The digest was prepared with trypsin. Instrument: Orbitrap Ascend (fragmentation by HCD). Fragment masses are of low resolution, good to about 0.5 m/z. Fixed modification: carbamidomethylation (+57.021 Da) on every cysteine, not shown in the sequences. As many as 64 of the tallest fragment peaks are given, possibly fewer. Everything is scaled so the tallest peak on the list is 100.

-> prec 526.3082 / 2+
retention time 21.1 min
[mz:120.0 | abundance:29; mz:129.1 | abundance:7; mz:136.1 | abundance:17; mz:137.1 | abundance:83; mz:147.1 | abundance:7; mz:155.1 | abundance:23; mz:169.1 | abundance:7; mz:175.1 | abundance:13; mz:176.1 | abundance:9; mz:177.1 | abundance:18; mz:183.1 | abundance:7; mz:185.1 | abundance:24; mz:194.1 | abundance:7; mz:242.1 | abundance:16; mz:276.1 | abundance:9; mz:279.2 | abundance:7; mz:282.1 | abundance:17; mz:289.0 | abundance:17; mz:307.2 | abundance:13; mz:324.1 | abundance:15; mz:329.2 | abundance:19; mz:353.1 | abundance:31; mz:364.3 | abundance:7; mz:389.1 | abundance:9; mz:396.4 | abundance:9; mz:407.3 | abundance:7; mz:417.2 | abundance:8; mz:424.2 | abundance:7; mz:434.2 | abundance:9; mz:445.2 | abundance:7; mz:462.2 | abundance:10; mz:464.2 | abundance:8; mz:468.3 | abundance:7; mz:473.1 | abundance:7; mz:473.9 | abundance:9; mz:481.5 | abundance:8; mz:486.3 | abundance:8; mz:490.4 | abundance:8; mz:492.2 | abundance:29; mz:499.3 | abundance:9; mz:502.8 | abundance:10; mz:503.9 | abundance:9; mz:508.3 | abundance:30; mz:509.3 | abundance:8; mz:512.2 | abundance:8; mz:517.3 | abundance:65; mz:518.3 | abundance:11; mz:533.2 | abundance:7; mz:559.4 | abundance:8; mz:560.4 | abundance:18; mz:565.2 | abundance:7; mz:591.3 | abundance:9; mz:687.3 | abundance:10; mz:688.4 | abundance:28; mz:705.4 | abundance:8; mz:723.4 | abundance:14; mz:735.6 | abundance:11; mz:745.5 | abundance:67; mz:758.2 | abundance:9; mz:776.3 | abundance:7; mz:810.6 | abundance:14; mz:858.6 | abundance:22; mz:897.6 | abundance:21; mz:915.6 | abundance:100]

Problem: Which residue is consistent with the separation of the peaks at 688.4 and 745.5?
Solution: With a residue mass of 57.0, glycine (G) matches the gap of 57.1.

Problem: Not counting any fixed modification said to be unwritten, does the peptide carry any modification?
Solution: Yes, a heavy SILAC label on K1 and a heavy SILAC label on K10.

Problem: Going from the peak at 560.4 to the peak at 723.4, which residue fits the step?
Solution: Difference 163.0, in line with tyrosine (Y) (residue mass 163.1).

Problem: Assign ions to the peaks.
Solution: 136.1 is imm Y; 137.1 is y1-H2O+; 155.1 is y1+; 177.1 is b2-NH3+; 194.1 is b2+; 242.1 is y2+; 279.2 is a3+; 307.2 is b3+; 329.2 is y3+; 364.3 is b4+; 492.2 is y4+; 517.3 is prec-H2O++; 560.4 is b6+; 591.3 is y5+; 688.4 is y6+; 705.4 is b7-H2O+; 723.4 is b7+; 745.5 is y7+; 810.6 is b8+; 858.6 is y8+; 897.6 is b9+; 915.6 is y9+

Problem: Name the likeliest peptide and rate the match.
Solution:
1. K(+8.01)GIGPVYSSK(+8.01)	0.99

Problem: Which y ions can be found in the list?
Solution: y1, y2, y3, y4, y5, y6, y7, y8 and y9.